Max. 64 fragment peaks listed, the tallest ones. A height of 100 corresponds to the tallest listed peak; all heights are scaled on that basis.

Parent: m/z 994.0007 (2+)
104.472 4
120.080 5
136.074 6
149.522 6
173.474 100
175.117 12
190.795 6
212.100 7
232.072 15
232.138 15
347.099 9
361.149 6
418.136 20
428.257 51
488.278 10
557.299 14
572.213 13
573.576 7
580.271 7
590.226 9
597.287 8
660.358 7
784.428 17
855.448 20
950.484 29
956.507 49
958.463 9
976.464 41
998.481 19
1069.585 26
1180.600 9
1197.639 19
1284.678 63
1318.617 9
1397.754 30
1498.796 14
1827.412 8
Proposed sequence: AC(cam)ADATLSQITANIEPVGR
Probability correct: 0.99
Not ruled out: none in contention
Modifications: carbamidomethylation on C2
Chemical formula: C82H139N25O30S
Explained intensity: 59%
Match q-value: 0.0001
From protein: Guanine nucleotide-binding protein G(I)/G(S)/G(T) subunit beta-1 (H4Q32_006715, A0ABQ8MFW6)
Protein's organism: Labeo rohita
Observed mass: 1985.987 Da
Order taken from the database: A3-D4, N13-I14, P16-V17
Peak labels:
175.117	y1
232.072	b2
232.138	y2
347.099	int. C(cam)AD
418.136	b4
428.257	y4
557.299	y5
572.213	b6-18
590.226	b6
784.428	y7
855.448	y8
956.507	y9
958.463	y18^2+
1069.585	y10
1180.600	y11-17
1197.639	y11
1284.678	y12
1397.754	y13
1498.796	y14

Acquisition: Sample source (organism): Labeo rohita. The peptides result from digestion with trypsin. Precursors were fragmented using HCD; instrument: Orbitrap Fusion.